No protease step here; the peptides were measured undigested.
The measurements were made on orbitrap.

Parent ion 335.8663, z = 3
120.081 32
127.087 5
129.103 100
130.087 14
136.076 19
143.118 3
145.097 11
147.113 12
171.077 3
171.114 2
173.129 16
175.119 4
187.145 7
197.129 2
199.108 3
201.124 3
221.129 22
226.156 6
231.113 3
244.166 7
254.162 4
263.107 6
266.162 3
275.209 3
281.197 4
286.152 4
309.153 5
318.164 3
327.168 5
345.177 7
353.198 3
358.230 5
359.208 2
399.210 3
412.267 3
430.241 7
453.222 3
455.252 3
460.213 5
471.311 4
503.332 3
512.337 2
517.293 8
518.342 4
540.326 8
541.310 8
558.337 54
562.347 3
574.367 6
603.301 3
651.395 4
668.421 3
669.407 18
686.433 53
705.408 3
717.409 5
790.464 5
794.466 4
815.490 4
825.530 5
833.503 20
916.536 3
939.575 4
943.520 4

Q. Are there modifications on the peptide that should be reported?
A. No, there is none to report.

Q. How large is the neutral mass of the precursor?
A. Evaluating 3 × (m/z − 1.00728) gives 1004.577 Da.

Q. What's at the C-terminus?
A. Lysine (K)

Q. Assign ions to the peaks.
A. 147.11 y1 | 244.17 y2 | 558.34 y5 | 686.43 y6 | 833.50 y7 | 430.24 b8++ | 129.10 y1-H2O | 130.09 y1-NH3 | 226.16 y2-H2O | 540.33 y5-H2O | 541.31 y5-NH3 | 668.42 y6-H2O | 669.41 y6-NH3 | 815.49 y7-H2O | 916.54 y8-H2O | 145.10 a2 | 120.08 imm(F)

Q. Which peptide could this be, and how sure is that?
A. ATFKSRAPK (high)

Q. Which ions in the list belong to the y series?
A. y1, y2, y5, y6 and y7.

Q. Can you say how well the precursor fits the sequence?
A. The theoretical value, m/z 335.8662, yields a relative error of +0.4 ppm.

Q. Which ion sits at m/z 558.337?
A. At m/z 558.337 the ion is y5, which denotes the last 5 residues (SRAPK), charge 1+.

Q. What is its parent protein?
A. Protein capicua homolog (CIC, Q96RK0), residues 111 to 119.